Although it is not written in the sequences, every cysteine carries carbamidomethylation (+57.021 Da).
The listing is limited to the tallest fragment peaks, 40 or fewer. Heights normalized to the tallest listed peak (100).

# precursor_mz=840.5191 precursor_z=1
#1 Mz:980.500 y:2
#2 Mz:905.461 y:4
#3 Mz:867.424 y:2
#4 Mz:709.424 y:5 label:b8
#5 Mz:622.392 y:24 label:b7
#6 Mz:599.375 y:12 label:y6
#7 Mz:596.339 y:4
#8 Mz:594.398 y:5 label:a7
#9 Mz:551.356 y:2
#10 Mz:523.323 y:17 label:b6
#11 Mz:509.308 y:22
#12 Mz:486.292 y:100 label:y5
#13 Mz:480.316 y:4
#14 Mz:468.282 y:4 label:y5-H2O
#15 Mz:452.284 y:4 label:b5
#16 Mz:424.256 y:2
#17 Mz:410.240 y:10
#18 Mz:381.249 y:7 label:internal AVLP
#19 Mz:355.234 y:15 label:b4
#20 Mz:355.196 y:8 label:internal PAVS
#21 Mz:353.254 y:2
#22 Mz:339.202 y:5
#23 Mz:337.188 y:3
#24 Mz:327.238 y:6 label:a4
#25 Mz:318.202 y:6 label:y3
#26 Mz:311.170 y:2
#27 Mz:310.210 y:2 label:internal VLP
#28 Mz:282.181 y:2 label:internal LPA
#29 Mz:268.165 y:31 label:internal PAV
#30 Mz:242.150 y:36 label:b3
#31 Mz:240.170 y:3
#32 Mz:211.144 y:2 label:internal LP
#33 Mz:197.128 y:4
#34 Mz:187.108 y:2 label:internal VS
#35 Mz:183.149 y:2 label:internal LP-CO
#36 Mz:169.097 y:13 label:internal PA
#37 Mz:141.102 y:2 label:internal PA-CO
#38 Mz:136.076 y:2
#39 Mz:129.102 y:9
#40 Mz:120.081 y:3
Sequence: AAVLPAVSL
Probability: 0.99
Alternatives: -
Mods: none
Formula: C39H69N9O11
Monoisotopic mass: 839.5117 Da
Intensity explained: 78%
Backbone bonds with an ion: 6 of 8
Source protein: Fumarylacetoacetase (NEMVEDRAFT_v1g241460, A7RY01)
Location: 410-418
Protein's organism: Nematostella vectensis
Precursor neutral mass: 839.512 Da

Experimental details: The biological material was derived from Nematostella vectensis. The digesting enzyme was trypsin. Instrument = Q Exactive. Peaks come from MaxQuant's processed lists, in which most multiply charged fragments are given as 1+.